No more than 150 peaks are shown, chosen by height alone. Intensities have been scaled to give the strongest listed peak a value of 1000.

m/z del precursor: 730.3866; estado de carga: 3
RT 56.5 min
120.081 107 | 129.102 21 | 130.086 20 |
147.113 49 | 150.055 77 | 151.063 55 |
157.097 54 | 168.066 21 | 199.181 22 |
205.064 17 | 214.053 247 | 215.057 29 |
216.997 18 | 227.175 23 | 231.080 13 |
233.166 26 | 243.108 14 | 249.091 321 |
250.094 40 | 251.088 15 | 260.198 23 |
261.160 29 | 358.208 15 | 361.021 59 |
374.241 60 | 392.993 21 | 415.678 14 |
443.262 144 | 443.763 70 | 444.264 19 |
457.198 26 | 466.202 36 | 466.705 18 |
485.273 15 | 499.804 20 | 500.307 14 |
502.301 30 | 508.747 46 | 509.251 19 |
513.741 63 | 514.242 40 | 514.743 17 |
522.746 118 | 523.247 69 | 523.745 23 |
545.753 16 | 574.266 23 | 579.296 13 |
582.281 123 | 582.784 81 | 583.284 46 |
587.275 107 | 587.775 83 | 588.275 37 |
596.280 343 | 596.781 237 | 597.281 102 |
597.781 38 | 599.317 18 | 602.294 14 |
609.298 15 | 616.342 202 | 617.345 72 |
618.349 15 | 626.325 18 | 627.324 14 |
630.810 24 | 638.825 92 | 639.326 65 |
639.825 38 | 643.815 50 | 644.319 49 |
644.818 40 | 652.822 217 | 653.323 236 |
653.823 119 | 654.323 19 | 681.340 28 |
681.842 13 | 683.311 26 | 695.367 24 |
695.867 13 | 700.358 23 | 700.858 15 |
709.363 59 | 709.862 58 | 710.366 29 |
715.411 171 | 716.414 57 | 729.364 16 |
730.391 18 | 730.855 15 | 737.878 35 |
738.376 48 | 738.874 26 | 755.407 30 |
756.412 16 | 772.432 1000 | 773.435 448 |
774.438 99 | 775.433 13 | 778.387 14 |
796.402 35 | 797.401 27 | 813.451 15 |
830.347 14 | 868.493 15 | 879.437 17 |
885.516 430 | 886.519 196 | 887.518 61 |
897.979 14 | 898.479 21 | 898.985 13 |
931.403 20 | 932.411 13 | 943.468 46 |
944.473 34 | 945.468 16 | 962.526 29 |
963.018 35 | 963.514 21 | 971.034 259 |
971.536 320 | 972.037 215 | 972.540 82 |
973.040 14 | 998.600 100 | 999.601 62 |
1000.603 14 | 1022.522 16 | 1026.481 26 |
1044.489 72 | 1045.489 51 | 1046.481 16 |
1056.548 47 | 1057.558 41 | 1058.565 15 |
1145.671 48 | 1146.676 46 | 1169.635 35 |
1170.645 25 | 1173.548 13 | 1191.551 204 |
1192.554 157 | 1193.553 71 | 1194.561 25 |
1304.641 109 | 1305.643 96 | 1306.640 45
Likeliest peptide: TM(+15.99)PAFHETLFILGVNQNLK, high, 99%
Mods: oxidation on M2; Chemical formula: C100H157N25O28S; Calculated monoisotopic mass: 2188.1351 Da; Share of listed intensity explained: 82%; Backbone bonds with an ion: 14 of 18; Order taken from the database: T1-M2, P3-F5, H6-E7
Peak identities:
mz,ion
147.113,y1
260.198,y2
374.241,y3
502.301,y4
616.342,y5
715.411,y6
358.208,y6++
772.432,y7
885.516,y8
443.262,y8++
998.600,y9
499.804,y9++
1145.671,y10
813.451,y14++
971.034,y17++
249.091,b2
830.347,b7
415.678,b7++
931.403,b8
466.202,b8++
1044.489,b9
522.746,b9++
1191.551,b10
596.280,b10++
1304.641,b11
652.822,b11++
709.363,b12++
737.878,b13++
129.102,y1-H2O
130.086,y1-NH3
485.273,y4-NH3
599.317,y5-NH3
755.407,y7-NH3
868.493,y8-NH3
962.526,y17-NH3++
231.080,b2-H2O
457.198,b8-H2O++
1026.481,b9-H2O
513.741,b9-H2O++
1173.548,b10-H2O
587.275,b10-H2O++
643.815,b11-H2O++
700.358,b12-H2O++
730.391,precursor+++
157.097,GV internal
199.181,IL-CO internal
227.175,IL internal
233.166,LF-CO internal
243.108,NQ internal
261.160,LF internal
120.081,F immonium
250.094,b2 isotope
443.763,y8++ isotope
444.264,y8++ 2nd isotope
466.705,b8++ isotope
500.307,y9++ isotope
514.242,b9-H2O++ isotope
514.743,b9-H2O++ 2nd isotope
523.247,b9++ isotope
523.745,b9++ 2nd isotope
587.775,b10-H2O++ isotope
588.275,b10-H2O++ 2nd isotope
596.781,b10++ isotope
597.281,b10++ 2nd isotope
597.781,b10++ 3rd isotope
617.345,y5 isotope
618.349,y5 2nd isotope
644.319,b11-H2O++ isotope
644.818,b11-H2O++ 2nd isotope
653.323,b11++ isotope
653.823,b11++ 2nd isotope
654.323,b11++ 3rd isotope
700.858,b12-H2O++ isotope
709.862,b12++ isotope
710.366,b12++ 2nd isotope
716.414,y6 isotope
738.376,b13++ isotope
738.874,b13++ 2nd isotope
756.412,y7-NH3 isotope
773.435,y7 isotope
774.438,y7 2nd isotope
886.519,y8 isotope
887.518,y8 2nd isotope
932.411,b8 isotope
971.536,y17++ isotope
972.037,y17++ 2nd isotope
972.540,y17++ 3rd isotope
999.601,y9 isotope
1000.603,y9 2nd isotope
1045.489,b9 isotope
1146.676,y10 isotope
1192.554,b10 isotope
1193.553,b10 2nd isotope
1194.561,b10 3rd isotope
1305.643,b11 isotope
1306.640,b11 2nd isotope

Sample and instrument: Sample organism: Homo sapiens. The technique used to fragment the peptides was HCD.